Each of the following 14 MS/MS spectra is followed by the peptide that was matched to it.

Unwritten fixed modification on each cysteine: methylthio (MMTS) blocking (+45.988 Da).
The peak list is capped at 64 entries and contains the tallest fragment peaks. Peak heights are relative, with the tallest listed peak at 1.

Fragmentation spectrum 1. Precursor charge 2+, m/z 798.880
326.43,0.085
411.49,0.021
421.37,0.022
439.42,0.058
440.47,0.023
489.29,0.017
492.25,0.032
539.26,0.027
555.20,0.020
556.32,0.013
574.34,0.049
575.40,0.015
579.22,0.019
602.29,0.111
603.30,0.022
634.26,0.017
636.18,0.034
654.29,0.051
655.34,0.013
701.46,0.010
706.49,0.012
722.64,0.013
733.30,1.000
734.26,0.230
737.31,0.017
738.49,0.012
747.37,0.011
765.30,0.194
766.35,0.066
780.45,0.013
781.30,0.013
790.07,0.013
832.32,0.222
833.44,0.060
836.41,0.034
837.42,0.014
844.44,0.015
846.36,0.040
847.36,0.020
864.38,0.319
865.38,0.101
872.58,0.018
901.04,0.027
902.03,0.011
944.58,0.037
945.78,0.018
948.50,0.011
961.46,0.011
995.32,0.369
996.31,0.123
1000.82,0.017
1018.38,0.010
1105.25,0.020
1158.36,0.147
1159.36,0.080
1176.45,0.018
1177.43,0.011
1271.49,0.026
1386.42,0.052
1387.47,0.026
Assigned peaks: y4 at 492.25; y6 at 636.18; y7 at 733.30; y8 at 832.32; y9 at 995.32; y10 at 1158.36; y11 at 1271.49; y12 at 1386.42; b3 at 326.43; b4 at 439.42; b5 at 602.29; b6 at 765.30; b7 at 864.38; b10 at 1105.25; b7-H2O at 846.36; a5 at 574.34; a7 at 836.41; b4 M+1 at 440.47; b5 M+1 at 603.30; y7 M+1 at 734.26; b6 M+1 at 766.35; y8 M+1 at 833.44; b7-H2O M+1 at 847.36; b7 M+1 at 865.38; y9 M+1 at 996.31; y10 M+1 at 1159.36; y12 M+1 at 1387.47
Proposed peptides:
1) PIDLYYVPGSAPCR | very high, 99%
Explained intensity: 86%
Bonds covered: 8 of 13
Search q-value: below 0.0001
Residues whose order the peaks leave open: P1-I2, G9-S10, A11-R14

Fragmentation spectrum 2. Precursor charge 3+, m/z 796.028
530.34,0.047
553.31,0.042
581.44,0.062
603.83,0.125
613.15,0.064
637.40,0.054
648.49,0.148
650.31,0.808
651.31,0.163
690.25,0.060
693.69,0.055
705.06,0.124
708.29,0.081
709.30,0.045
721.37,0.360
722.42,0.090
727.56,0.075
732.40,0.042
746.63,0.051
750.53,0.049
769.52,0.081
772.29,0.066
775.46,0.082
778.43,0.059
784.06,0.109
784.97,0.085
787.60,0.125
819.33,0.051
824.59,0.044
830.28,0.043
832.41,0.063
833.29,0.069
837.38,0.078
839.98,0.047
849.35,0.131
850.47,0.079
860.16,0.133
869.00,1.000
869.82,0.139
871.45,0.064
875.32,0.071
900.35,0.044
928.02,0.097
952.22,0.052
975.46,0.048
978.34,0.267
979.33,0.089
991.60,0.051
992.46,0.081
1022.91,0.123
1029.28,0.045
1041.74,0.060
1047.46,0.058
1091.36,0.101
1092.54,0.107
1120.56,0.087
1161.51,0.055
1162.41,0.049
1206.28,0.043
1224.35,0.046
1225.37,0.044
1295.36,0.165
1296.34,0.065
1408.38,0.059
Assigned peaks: y5 at 553.31; y6 at 650.31; y7 at 721.37; y8 at 849.35; y9 at 978.34; y10 at 1091.36; y16²⁺ at 775.46; y17²⁺ at 839.98; y18²⁺ at 875.32; y20²⁺ at 975.46; y22²⁺ at 1092.54; b6 at 637.40; b7 at 708.29; b8 at 837.38; b9 at 952.22; b13 at 1224.35; b14 at 1295.36; b14²⁺ at 648.49; b15²⁺ at 705.06; b16²⁺ at 769.52; b17²⁺ at 833.29; b18²⁺ at 869.00; b23²⁺ at 1120.56; b7-H2O at 690.25; b8-H2O at 819.33; b13-H2O²⁺ at 603.83; y6 M+1 at 651.31; b7 M+1 at 709.30; y7 M+1 at 722.42; y8 M+1 at 850.47; y9 M+1 at 979.33; b13 M+1 at 1225.37; b14 M+1 at 1296.34
Proposed peptides:
1) TTSFEAAEDGGSAAIEQAPSGDFK | very high, 99%
Explained intensity: 69%
Bonds covered: 14 of 23
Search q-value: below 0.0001
Residues whose order the peaks leave open: S3-F4, E5-A6, G10-A13, S20-F23

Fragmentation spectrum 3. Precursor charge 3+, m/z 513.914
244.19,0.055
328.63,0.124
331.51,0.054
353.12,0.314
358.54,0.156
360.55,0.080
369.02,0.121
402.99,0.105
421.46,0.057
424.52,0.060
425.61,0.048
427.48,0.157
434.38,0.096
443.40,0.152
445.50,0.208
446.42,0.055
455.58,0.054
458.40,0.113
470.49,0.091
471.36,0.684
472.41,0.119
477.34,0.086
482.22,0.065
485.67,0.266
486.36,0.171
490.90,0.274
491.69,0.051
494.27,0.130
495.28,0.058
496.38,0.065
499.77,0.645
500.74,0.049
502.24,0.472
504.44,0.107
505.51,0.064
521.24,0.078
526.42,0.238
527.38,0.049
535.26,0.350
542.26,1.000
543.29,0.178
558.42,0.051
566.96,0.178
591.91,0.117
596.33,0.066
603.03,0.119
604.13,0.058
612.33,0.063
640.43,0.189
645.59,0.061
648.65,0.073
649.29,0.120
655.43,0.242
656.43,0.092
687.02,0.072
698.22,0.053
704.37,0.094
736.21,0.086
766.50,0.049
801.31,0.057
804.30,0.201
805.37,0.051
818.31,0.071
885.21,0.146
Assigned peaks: y2 at 244.19; y4 at 471.36; y5 at 542.26; y6 at 655.43; y7 at 804.30; y7²⁺ at 402.99; b5 at 486.36; b6 at 649.29; b7 at 736.21; b7²⁺ at 369.02; b8 at 885.21; b8²⁺ at 443.40; b9²⁺ at 499.77; b10²⁺ at 535.26; b8-H2O²⁺ at 434.38; b9-H2O²⁺ at 490.90; b10-H2O²⁺ at 526.42; y10²⁺ or b11²⁺ at 591.91; y4 M+1 at 472.41; y5 M+1 at 543.29; y6 M+1 at 656.43; y7 M+1 at 805.37
Proposed peptides:
1) GDKGQYSCIAINPK | very high, 99%
Explained intensity: 55%
Bonds covered: 7 of 13
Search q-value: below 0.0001
Residues whose order the peaks leave open: G1-Q5, I11-N12, P13-K14

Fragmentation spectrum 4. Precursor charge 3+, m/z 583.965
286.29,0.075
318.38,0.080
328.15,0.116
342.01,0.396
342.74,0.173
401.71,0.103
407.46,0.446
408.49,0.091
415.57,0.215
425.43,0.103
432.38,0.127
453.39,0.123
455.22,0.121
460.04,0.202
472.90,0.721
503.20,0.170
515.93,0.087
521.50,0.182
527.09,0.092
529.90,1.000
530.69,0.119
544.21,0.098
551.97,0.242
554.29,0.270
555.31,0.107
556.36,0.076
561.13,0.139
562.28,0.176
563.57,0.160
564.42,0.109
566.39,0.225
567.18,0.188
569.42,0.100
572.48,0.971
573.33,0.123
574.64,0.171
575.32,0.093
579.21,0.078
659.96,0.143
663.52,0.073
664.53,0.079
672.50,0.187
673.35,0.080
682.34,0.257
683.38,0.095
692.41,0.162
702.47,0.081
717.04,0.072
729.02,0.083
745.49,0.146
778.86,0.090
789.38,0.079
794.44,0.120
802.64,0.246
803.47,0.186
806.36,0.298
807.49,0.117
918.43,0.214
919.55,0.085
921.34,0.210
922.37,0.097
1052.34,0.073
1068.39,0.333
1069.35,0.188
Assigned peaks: y5 at 579.21; y6 at 692.41; y7 at 806.36; y8 at 921.34; y9 at 1068.39; y11²⁺ at 672.50; b4 at 554.29; b5 at 682.34; b5²⁺ at 342.01; b7²⁺ at 472.90; b8²⁺ at 529.90; b10²⁺ at 659.96; b11²⁺ at 717.04; b12²⁺ at 745.49; b13²⁺ at 802.64; y7-NH3 at 789.38; y11-H2O²⁺ at 663.52; b4 M+1 at 555.31; b5 M+1 at 683.38; y7 M+1 at 807.49; y8 M+1 at 922.37; y9 M+1 at 1069.35
Proposed peptides:
1) RLHFQFDNLFNGNK | very high, 99%
Explained intensity: 44%
Bonds covered: 11 of 13
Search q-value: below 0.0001
Residues whose order the peaks leave open: R1-H3

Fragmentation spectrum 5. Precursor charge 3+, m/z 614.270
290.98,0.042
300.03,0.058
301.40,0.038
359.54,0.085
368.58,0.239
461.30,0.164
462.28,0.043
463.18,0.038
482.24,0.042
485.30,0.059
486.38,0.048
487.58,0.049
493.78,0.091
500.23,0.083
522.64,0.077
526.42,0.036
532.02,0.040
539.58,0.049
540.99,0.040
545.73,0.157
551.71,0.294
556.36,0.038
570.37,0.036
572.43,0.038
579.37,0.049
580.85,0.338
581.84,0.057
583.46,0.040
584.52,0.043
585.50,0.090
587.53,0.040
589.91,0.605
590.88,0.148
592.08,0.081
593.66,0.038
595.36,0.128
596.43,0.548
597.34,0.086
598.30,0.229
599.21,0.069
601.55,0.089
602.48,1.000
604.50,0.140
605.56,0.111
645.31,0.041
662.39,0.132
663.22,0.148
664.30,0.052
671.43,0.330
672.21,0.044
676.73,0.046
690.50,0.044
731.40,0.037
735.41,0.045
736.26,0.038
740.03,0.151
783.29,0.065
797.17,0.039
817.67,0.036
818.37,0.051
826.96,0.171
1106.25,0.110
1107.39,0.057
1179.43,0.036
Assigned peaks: y4 at 461.30; y5 at 598.30; y6 at 735.41; y6²⁺ at 368.58; y11²⁺ at 589.91; y12²⁺ at 671.43; y13²⁺ at 740.03; y13³⁺ at 493.78; y14²⁺ at 783.29; y15²⁺ at 826.96; y15³⁺ at 551.71; y16³⁺ at 585.50; b5 at 500.23; b6 at 663.22; b11 at 1106.25; y11-H2O²⁺ at 580.85; y12-H2O²⁺ at 662.39; b5-H2O at 482.24; b6-H2O at 645.31; y4 M+1 at 462.28; y5 M+1 at 599.21; b6 M+1 at 664.30; b11 M+1 at 1107.39
Proposed peptides:
1) STSSHYPGSSDHHTQGR | very high, 99%
Explained intensity: 48%
Bonds covered: 9 of 16
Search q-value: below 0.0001
Residues whose order the peaks leave open: P7-D11, T14-R17

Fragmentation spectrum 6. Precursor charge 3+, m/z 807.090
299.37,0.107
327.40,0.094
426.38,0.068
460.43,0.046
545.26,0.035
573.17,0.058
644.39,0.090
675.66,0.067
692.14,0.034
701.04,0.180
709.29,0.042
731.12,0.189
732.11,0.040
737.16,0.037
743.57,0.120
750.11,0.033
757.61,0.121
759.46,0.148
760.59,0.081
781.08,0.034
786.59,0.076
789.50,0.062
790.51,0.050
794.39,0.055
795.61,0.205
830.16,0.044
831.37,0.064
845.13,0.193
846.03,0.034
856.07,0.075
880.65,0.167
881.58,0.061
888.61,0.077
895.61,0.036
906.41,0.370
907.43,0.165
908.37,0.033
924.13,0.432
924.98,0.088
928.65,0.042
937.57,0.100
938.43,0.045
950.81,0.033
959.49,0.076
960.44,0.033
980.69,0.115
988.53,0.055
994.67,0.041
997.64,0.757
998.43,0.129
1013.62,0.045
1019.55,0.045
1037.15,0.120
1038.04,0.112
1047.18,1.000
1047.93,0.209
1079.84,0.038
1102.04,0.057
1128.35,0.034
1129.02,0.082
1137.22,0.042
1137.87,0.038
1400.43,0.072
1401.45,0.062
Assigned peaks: y4 at 460.43; y6 at 644.39; y7 at 759.46; y8 at 906.41; y9 at 1019.55; y13²⁺ at 731.12; y14²⁺ at 795.61; y15²⁺ at 845.13; y16²⁺ at 880.65; y18²⁺ at 997.64; y19²⁺ at 1047.18; y20²⁺ at 1129.02; b8 at 959.49; b12²⁺ at 701.04; b13²⁺ at 757.61; b17²⁺ at 980.69; b18²⁺ at 1037.15; b20²⁺ at 1137.22; y17²⁺ or b16²⁺ at 924.13; y7 M+1 at 760.59; y8 M+1 at 907.43; b8 M+1 at 960.44
Proposed peptides:
1) YYVFSAVEPSKEIFDALLEAK | high, 90%
Explained intensity: 64%
Bonds covered: 14 of 20
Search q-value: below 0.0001
Residues whose order the peaks leave open: F4-S5, P9-E12, A16-L17, E19-A20

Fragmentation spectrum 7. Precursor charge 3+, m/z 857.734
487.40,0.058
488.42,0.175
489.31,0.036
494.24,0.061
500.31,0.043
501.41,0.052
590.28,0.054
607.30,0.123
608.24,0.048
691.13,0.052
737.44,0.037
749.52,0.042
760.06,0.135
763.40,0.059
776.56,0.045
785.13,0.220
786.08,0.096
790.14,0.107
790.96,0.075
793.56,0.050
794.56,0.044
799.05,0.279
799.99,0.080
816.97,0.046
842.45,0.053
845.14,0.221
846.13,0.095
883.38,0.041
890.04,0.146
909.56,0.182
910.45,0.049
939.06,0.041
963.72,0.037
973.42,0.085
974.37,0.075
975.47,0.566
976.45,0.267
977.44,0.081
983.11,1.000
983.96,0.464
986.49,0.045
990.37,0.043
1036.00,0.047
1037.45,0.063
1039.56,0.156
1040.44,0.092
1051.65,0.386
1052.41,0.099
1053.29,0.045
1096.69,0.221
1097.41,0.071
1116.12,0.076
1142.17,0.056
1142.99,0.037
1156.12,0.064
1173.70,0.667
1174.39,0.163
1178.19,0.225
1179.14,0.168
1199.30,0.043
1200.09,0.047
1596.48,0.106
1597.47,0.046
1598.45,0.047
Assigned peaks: y5 at 501.41; y7 at 763.40; y9 at 975.47; y9²⁺ at 488.42; y14²⁺ at 760.06; y16²⁺ at 845.14; y17²⁺ at 909.56; y18²⁺ at 983.11; y19²⁺ at 1039.56; y20²⁺ at 1096.69; y21²⁺ at 1178.19; b4 at 494.24; b5 at 607.30; b7 at 883.38; b13²⁺ at 749.52; b14 at 1596.48; b14²⁺ at 799.05; b17²⁺ at 986.49; b18²⁺ at 1036.00; b20²⁺ at 1142.17; b22²⁺ at 1199.30; b5-NH3 at 590.28; b14-H2O²⁺ or b14-NH3²⁺ at 790.14; b5 M+1 at 608.24; y9 M+1 at 976.45; b14 M+1 at 1597.47
Proposed peptides:
1) TDYNIFEGLTCHGVPDYVIVGGR | high, 90%
Explained intensity: 52%
Bonds covered: 14 of 22
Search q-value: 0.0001
Residues whose order the peaks leave open: T1-D2, G8-L9, T10-G13, P15-D16, I19-V20

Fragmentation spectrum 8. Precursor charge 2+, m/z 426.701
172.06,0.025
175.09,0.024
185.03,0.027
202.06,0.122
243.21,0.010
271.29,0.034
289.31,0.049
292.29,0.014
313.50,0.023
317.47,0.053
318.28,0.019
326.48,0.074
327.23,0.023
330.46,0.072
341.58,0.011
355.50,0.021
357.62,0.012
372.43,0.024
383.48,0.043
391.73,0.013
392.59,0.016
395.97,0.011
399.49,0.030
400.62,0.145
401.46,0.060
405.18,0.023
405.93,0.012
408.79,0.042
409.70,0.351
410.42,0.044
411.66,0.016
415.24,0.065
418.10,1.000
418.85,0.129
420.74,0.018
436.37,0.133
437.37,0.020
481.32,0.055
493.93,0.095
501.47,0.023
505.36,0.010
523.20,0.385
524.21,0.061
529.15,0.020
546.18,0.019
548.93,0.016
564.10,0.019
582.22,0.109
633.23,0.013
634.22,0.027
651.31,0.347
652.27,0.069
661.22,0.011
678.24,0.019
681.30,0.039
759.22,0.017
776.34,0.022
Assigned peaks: y1 at 175.09; y2 at 289.31; y3 at 436.37; y4 at 523.20; y5 at 651.31; y6²⁺ at 383.48; b2 at 202.06; y2-H2O at 271.29; b2-NH3 at 185.03; p-H2O²⁺ at 418.10; y3 M+1 at 437.37; y4 M+1 at 524.21; y5 M+1 at 652.27
Proposed peptides:
1) SNQSFNR | very high, 99%
Explained intensity: 55%
Bonds covered: 6 of 6
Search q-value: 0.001
Residues whose order the peaks leave open: none

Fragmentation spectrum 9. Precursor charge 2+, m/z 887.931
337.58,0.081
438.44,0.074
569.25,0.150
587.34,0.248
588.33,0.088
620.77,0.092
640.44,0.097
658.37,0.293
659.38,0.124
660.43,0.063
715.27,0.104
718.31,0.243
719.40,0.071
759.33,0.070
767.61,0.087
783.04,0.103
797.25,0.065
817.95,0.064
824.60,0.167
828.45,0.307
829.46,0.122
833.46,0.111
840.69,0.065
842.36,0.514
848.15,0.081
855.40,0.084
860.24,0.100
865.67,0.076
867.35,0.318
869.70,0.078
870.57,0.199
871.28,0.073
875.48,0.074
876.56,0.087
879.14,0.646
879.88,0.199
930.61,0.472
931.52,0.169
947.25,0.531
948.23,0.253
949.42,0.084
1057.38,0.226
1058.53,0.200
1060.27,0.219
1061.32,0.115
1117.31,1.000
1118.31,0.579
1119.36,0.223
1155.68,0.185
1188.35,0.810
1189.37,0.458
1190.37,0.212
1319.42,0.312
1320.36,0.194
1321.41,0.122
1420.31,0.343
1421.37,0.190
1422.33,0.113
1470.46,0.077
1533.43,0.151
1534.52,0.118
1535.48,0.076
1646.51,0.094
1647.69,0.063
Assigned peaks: y6 at 718.31; y8 at 947.25; y9 at 1060.27; y10 at 1117.31; y11 at 1188.35; y12 at 1319.42; y13 at 1420.31; y14 at 1533.43; y14²⁺ at 767.61; y15 at 1646.51; b5 at 587.34; b6 at 658.37; b7 at 715.27; b8 at 828.45; b10 at 1057.38; b13 at 1470.46; b6-H2O at 640.44; y5 or b5-H2O at 569.25; p-H2O²⁺ at 879.14; b5 M+1 at 588.33; b6 M+1 at 659.38; y6 M+1 at 719.40; b8 M+1 at 829.46; y8 M+1 at 948.23; y9 M+1 at 1061.32; y10 M+1 at 1118.31; y11 M+1 at 1189.37; y12 M+1 at 1320.36; y13 M+1 at 1421.37; y14 M+1 at 1534.52; y15 M+1 at 1647.69
Proposed peptides:
1) KLLTMAGINDCYTSAK | very high, 99%
Explained intensity: 64%
Bonds covered: 10 of 15
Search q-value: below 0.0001
Residues whose order the peaks leave open: N9-D10, C11-T13, S14-K16

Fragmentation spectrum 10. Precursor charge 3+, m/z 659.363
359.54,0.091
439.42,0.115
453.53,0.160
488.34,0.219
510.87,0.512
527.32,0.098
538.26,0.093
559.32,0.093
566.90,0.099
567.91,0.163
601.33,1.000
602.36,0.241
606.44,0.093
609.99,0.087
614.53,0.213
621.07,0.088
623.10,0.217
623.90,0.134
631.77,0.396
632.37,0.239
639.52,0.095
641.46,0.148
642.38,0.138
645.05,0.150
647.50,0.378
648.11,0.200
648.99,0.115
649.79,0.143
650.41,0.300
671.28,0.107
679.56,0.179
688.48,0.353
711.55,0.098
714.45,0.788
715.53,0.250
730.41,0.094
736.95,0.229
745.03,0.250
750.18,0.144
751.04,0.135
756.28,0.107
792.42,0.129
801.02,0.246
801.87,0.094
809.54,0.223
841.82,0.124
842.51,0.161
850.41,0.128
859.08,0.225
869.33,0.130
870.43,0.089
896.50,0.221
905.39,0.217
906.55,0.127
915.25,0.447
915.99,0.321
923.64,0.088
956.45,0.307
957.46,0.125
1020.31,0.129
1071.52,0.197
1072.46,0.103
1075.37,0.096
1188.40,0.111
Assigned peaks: y4 at 488.34; y5 at 601.33; y6 at 714.45; y7 at 842.51; y8 at 956.45; y9 at 1071.52; b6 at 792.42; b7 at 905.39; b8²⁺ at 510.87; b9²⁺ at 567.91; b10²⁺ at 631.77; b11²⁺ at 688.48; b12²⁺ at 745.03; b13²⁺ at 809.54; b14²⁺ at 859.08; b15²⁺ at 915.25; y5 M+1 at 602.36; y6 M+1 at 715.53; b7 M+1 at 906.55; y8 M+1 at 957.46; y9 M+1 at 1072.46
Proposed peptides:
1) KKDQEYIDNQILEVIK | very high, 99%
Explained intensity: 50%
Bonds covered: 10 of 15
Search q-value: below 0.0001
Residues whose order the peaks leave open: K1-Y6

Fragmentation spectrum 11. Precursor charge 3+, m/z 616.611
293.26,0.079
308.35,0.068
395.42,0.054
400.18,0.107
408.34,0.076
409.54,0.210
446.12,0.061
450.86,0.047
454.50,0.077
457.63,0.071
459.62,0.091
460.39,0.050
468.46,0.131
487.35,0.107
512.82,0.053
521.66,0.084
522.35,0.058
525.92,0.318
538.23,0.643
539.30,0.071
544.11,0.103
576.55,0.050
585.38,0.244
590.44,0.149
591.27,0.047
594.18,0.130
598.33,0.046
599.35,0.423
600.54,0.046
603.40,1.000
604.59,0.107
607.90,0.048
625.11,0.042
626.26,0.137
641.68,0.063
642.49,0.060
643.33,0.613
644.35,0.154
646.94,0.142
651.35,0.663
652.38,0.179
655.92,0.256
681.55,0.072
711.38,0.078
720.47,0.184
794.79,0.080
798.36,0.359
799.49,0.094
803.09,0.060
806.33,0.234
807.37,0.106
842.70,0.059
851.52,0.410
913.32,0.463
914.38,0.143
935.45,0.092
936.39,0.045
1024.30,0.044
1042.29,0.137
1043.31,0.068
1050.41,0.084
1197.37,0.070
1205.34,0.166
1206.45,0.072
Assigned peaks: y4 at 538.23; y5 at 651.35; y6 at 798.36; y7 at 913.32; y8 at 1042.29; y8²⁺ at 521.66; y9 at 1205.34; y9²⁺ at 603.40; y11²⁺ at 681.55; y13²⁺ at 803.09; b4 at 487.35; b5 at 544.11; b6 at 643.33; b7 at 806.33; b8 at 935.45; b8²⁺ at 468.46; b9 at 1050.41; b9²⁺ at 525.92; b10 at 1197.37; b10²⁺ at 599.35; b11²⁺ at 655.92; b12²⁺ at 720.47; b13²⁺ at 794.79; b14²⁺ at 851.52; y8-H2O²⁺ at 512.82; b6-NH3 at 626.26; b10-H2O²⁺ at 590.44; b11-H2O²⁺ at 646.94; b12-H2O²⁺ at 711.38; y4 M+1 at 539.30; b6 M+1 at 644.35; y5 M+1 at 652.38; y6 M+1 at 799.49; b7 M+1 at 807.37; y7 M+1 at 914.38; b8 M+1 at 936.39; y8 M+1 at 1043.31; y9 M+1 at 1206.45
Proposed peptides:
1) DKDQGVYEDFIECLK | very high, 99%
Explained intensity: 80%
Bonds covered: 12 of 14
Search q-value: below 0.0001
Residues whose order the peaks leave open: D1-K2, D3-Q4

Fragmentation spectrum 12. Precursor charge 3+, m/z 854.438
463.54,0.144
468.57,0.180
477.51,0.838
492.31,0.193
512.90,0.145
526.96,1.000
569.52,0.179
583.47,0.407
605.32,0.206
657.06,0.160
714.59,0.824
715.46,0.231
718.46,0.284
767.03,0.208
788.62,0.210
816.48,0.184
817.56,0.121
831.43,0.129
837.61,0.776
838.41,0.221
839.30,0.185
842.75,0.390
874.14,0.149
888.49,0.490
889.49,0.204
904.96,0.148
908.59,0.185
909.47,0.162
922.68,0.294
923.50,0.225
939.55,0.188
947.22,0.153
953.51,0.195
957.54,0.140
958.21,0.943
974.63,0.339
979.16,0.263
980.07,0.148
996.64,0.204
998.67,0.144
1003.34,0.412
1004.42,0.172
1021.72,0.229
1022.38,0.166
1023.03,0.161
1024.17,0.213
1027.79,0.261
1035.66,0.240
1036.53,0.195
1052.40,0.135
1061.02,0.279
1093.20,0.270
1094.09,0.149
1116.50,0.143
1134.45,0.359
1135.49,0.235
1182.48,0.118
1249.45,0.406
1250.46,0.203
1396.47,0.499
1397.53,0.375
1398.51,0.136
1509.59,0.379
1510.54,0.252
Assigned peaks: y4 at 492.31; y5 at 605.32; y7 at 831.43; y8 at 888.49; y9 at 1003.34; y10 at 1134.45; y11 at 1249.45; y12 at 1396.47; y13 at 1509.59; y18²⁺ at 1022.38; b7 at 816.48; b8 at 953.51; b8²⁺ at 477.51; b9 at 1052.40; b9²⁺ at 526.96; b10²⁺ at 583.47; b11²⁺ at 657.06; b12²⁺ at 714.59; b14²⁺ at 837.61; b16²⁺ at 922.68; b17²⁺ at 979.16; b18²⁺ at 1035.66; b19²⁺ at 1093.20; y10-H2O at 1116.50; y6 or y19-H2O³⁺ at 718.46; b7 M+1 at 817.56; y8 M+1 at 889.49; y9 M+1 at 1004.42; y10 M+1 at 1135.49; y11 M+1 at 1250.46; y12 M+1 at 1397.53; y13 M+1 at 1510.54
Proposed peptides:
1) [Acetyl]-ANYKPVTHVIFDMDGLLLDTEK | very high, 99%
Explained intensity: 61%
Bonds covered: 14 of 21
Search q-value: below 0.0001
Residues whose order the peaks leave open: A1-K4, P5-T7, T20-K22

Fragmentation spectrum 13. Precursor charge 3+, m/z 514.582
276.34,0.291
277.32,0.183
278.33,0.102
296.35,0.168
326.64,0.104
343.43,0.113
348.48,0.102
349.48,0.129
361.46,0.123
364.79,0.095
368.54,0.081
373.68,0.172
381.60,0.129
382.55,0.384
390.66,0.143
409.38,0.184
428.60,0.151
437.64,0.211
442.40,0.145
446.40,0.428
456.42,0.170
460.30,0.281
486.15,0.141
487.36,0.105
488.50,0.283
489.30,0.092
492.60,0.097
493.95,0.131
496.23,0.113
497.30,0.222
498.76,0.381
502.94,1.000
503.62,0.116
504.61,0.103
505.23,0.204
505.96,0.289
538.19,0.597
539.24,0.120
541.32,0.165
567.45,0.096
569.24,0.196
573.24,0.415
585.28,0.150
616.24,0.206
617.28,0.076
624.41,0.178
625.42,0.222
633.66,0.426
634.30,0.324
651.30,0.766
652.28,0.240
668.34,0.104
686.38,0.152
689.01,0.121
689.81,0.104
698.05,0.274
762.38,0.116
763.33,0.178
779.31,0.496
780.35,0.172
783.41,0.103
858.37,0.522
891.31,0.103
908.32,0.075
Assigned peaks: y4 at 538.19; y5 at 651.30; y6 at 779.31; y6²⁺ at 390.66; y7 at 908.32; y10²⁺ at 633.66; y11²⁺ at 698.05; b4 at 505.23; b5 at 634.30; b6 at 763.33; b6²⁺ at 382.55; b7 at 891.31; b7²⁺ at 446.40; b8²⁺ at 502.94; b9²⁺ at 567.45; y4 M+1 at 539.24; y5 M+1 at 652.28; y6 M+1 at 780.35
Proposed peptides:
1) FKTQEEQLELCK | very high, 99%
Explained intensity: 43%
Bonds covered: 8 of 11
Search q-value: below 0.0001
Residues whose order the peaks leave open: T3-Q4, L10-K12

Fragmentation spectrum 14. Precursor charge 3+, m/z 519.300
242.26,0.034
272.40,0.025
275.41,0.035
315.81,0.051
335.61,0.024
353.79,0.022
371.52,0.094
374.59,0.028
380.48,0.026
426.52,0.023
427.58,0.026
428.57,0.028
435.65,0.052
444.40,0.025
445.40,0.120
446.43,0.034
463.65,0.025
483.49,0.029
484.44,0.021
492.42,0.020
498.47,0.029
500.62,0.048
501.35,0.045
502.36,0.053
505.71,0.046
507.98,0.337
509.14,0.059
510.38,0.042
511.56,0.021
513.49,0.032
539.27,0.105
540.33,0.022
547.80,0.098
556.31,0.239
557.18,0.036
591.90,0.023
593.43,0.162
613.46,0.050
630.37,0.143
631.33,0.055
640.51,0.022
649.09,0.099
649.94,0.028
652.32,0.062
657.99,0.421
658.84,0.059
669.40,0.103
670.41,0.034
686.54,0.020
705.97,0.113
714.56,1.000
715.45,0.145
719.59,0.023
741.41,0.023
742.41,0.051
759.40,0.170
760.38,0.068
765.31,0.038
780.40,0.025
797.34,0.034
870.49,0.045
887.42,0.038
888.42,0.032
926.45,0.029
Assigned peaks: y4 at 445.40; y6 at 630.37; y7 at 759.40; y8 at 887.42; y8²⁺ at 444.40; y11²⁺ at 593.43; y12²⁺ at 657.99; y13²⁺ at 714.56; b2 at 242.26; b6 at 669.40; b8 at 926.45; b11²⁺ at 591.90; y12-H2O²⁺ at 649.09; b5-NH3 at 539.27; b6-NH3 at 652.32; b5 or b10²⁺ at 556.31; y4 M+1 at 446.43; b5-NH3 M+1 at 540.33; y6 M+1 at 631.33; b6 M+1 at 670.41; y7 M+1 at 760.38
Proposed peptides:
1) KLEGQLQENAAVKK | very high, 99%
Explained intensity: 59%
Bonds covered: 8 of 13
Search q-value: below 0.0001
Residues whose order the peaks leave open: G4-L6, N9-A10, V12-K14

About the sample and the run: Taxon: Bemisia tabaci. Conditions of this sample: material: whole adult insects; medium: cotton seedlings. The peptides result from digestion with trypsin. The instrument was LTQ Orbitrap Velos. Fragments were measured at unit resolution, so match them within 0.5 m/z.